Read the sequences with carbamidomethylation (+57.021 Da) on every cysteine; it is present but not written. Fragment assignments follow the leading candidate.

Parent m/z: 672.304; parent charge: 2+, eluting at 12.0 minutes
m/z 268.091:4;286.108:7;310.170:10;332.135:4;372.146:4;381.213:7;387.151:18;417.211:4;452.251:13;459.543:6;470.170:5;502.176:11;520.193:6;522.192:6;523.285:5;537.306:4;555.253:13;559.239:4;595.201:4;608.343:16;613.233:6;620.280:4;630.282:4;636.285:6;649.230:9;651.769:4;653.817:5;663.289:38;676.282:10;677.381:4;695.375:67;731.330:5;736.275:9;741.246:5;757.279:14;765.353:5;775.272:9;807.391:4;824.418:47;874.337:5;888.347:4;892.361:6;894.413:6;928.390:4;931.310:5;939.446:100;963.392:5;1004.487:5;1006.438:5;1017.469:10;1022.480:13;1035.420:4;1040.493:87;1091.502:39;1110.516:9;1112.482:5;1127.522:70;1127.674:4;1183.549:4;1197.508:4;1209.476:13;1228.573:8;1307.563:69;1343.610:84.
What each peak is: 381.21 = y3; 452.25 = y4; 608.34 = y6; 695.38 = y7; 824.42 = y8; 939.45 = y9; 1040.49 = y10; 1127.52 = y11; 1228.57 = y12; 520.19 = b5; 649.23 = b6; 736.28 = b7; 892.36 = b9; 963.39 = b10; 1197.51 = b12; 807.39 = y8-NH3; 1022.48 = y10-H2O; 1110.52 = y11-NH3; 555.25 = y11-H2O^2; 286.11 = b3-H2O; 387.15 = b4-H2O; 502.18 = b5-H2O; 775.27 = b8-H2O; 874.34 = b9-H2O; 663.29 = precursor-H2O^2; 1343.61 = precursor
Best match: DTSTDESGVAAYK, probability 99%
Modifications: none
Monoisotopic mass: 1342.5889 Da
Share of listed intensity explained: 68%
Backbone bonds with an ion: 10 of 12
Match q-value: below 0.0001
Order taken from the database: G8-V9, A11-Y12

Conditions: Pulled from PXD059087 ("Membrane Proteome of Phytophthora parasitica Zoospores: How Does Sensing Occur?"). The sample derives from Phytophthora nicotianae. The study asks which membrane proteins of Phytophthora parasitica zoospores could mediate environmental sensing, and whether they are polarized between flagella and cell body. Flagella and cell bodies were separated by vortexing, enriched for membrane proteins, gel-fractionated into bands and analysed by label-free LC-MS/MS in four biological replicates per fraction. Experimental condition: material: zoospore flagella membrane fraction; time: zoospore stage; medium: V8 liquid medium, then 2% water agar for 7 days, zoospores released in water; extract: membrane-enriched (Mem-PER), SDS-PAGE gel band in-gel tryptic digest. Proteolysis was carried out with trypsin. Acquisition was done on timsTOF Pro.